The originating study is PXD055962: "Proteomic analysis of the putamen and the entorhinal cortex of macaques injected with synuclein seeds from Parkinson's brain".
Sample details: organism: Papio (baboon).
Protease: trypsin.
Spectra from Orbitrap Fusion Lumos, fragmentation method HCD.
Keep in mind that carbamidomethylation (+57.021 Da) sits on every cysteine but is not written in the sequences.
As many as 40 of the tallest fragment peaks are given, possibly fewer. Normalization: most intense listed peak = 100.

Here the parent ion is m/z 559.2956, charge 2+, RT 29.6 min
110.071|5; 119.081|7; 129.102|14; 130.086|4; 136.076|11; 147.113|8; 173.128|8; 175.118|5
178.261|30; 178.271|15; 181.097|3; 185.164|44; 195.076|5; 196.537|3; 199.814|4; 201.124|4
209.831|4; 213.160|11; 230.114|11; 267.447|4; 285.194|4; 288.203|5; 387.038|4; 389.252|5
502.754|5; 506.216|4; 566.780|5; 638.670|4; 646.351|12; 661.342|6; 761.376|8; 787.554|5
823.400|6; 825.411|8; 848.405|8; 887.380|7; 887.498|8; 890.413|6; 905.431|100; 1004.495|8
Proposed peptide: LVGSDQETLR (prob. 99%)
Formula: C46H80N14O18
Calculated mass: 1116.5775 Da
Share of listed intensity explained: 51%
Source protein: Mitochondrial adenyl nucleotide antiporter SLC25A25 (SLC25A25, A0A2I3N1G5)
Position in protein: 315-324
Precursor neutral mass: 1116.577 Da
Labelled peaks:
905.431,y8
185.164,a2
646.351,y5
213.160,b2
761.376,y6
848.405,y7
1004.495,y9
288.203,y2
175.118,y1
502.754,y9^2+
389.252,y3